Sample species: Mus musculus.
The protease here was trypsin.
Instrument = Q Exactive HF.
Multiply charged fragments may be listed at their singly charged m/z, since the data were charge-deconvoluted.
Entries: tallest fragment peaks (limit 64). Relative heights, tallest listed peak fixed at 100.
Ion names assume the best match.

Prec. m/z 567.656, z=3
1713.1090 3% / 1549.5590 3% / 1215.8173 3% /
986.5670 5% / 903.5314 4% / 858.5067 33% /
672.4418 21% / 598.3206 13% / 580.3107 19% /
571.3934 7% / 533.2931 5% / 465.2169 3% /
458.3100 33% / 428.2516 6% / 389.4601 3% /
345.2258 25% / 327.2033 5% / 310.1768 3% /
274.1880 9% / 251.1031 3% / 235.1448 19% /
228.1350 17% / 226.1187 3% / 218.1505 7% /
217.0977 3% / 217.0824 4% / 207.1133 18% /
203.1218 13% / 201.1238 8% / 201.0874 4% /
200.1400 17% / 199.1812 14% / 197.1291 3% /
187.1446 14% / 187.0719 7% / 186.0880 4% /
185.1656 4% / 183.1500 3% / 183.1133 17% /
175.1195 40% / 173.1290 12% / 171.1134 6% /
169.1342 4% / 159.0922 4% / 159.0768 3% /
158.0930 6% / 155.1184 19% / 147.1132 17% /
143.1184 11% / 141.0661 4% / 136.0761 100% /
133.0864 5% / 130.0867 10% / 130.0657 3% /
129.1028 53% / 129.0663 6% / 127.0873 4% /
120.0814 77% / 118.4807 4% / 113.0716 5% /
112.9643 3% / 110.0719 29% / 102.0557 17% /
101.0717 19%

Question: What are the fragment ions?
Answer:
| m/z | ion |
|---|---|
| 101.07 | a1 |
| 102.06 | immonium E |
| 158.09 | y1-NH3 |
| 175.12 | y1 |
| 200.14 | a2 |
| 228.14 | b2 |
| 274.19 | y2 |
| 310.18 | b3-NH3 |
| 327.20 | b3 |
| 345.23 | y3 |
| 428.25 | b4 |
| 458.31 | y4 |
| 571.39 | y5 |
| 598.32 | b6-H2O |
| 672.44 | y6 |
| 858.51 | y8 |
| 986.57 | y9 |

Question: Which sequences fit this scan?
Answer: QVVTSTVQGETLLAVR
How sure: 0.99
Also possible: none

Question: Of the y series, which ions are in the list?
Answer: y1, y2, y3, y4, y5, y6, y8 and y9.

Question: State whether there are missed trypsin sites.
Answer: Missed cleavages: none.

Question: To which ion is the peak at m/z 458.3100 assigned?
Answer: What appears at m/z 458.3100 is y4, namely the last 4 residues (LAVR), charge 1+.

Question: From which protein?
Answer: TATA box-binding protein-associated factor RNA polymerase I subunit C (Taf1c, Q6PDZ2), residues 271 to 286.